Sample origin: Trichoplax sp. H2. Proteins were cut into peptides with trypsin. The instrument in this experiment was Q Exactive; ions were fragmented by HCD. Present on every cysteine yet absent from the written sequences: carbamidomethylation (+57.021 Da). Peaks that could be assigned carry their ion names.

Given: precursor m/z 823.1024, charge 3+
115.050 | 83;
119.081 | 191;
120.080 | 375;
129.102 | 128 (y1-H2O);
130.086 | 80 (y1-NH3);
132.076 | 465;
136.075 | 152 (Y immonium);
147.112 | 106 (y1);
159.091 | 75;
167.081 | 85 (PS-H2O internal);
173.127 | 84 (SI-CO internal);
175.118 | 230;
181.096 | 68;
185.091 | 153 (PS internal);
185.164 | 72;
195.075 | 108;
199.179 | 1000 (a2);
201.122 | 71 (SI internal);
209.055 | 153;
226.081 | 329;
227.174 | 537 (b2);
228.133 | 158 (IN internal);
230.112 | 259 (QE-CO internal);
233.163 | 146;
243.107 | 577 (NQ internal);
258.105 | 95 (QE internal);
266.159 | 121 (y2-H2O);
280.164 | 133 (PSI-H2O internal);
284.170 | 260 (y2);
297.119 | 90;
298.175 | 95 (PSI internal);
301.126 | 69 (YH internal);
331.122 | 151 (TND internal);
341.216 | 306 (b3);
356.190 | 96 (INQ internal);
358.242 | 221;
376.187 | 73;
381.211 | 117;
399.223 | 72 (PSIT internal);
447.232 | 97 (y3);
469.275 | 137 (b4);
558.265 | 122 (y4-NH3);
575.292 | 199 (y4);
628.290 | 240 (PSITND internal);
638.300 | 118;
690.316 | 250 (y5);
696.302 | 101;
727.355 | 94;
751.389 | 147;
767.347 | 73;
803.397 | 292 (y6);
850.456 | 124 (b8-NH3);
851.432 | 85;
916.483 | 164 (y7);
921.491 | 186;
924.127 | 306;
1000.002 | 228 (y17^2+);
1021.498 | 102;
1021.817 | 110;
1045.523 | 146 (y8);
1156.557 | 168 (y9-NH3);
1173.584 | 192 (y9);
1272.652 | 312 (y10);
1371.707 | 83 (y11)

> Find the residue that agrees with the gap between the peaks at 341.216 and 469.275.
The residue mass of glutamine (Q) is 128.059, which matches the gap of 128.059.

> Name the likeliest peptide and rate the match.
LINQPSITNDVVQEILDQYHK (0.99)

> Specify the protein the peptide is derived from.
3-hydroxyisobutyryl-CoA hydrolase, mitochondrial (TRIADDRAFT_30551, B3S7F3, Trichoplax adhaerens), residues 202 to 222.

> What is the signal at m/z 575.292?
Peak m/z 575.292 -> y4: the last 4 residues (QYHK), charge 1+.

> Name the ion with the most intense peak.
m/z 199.179 = a2; the first 2 residues (LI), charge 1+, minus CO.